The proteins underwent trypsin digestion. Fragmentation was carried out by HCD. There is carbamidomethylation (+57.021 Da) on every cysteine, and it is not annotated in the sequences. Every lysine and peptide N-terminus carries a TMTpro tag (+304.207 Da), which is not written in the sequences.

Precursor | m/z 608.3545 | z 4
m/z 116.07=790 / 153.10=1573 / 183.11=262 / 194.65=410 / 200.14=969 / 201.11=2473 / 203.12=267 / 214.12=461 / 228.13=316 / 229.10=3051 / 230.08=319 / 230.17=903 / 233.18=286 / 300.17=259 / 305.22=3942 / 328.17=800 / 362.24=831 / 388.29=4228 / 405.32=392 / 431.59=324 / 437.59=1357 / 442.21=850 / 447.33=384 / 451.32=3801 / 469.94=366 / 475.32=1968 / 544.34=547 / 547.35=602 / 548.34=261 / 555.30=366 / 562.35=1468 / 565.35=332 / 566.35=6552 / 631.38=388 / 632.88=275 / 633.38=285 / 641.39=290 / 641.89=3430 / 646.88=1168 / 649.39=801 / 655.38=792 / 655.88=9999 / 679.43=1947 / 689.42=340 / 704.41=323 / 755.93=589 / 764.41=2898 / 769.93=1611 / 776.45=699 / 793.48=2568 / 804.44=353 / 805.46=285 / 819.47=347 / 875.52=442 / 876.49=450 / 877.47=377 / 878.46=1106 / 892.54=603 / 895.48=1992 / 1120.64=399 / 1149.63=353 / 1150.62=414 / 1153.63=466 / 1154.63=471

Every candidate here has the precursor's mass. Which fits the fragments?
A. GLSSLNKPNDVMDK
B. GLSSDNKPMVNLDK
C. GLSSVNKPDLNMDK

B. Per candidate, the matched b and y ions number 6 for A, 17 for B and 6 for C.

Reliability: 99%
Fragment assignments: 451.32 -> y1 +K; 566.35 -> y2 +D; 679.43 -> y3 +L; 793.48 -> y4 +N; 892.54 -> y5 +V; 1120.64 -> y7 +PM; 362.24 -> b1 +G; 475.32 -> b2 +L; 562.35 -> b3 +S; 649.39 -> b4 +S; 764.41 -> b5 +D; 878.46 -> b6 +N; 655.88 -> b7(2+) +K; 704.41 -> b8(2+) +P; 769.93 -> b9(2+) +M; 819.47 -> b10(2+) +V; 876.49 -> b11(2+) +N; 548.34 -> y2-H2O; 776.45 -> y4-NH3; 875.52 -> y5-NH3; 544.34 -> b3-H2O; 631.38 -> b4-H2O; 646.88 -> b7-H2O(2+); 447.33 -> a2; 200.14 -> NL-CO internal; 201.11 -> PM-CO internal; 214.12 -> VN internal; 228.13 -> NL internal; 229.10 -> PM internal; 230.08 -> DN internal; 328.17 -> PMV internal; 442.21 -> PMVN internal; 547.35 -> NK internal; 555.30 -> PMVNL internal; 305.22 -> cleaved tag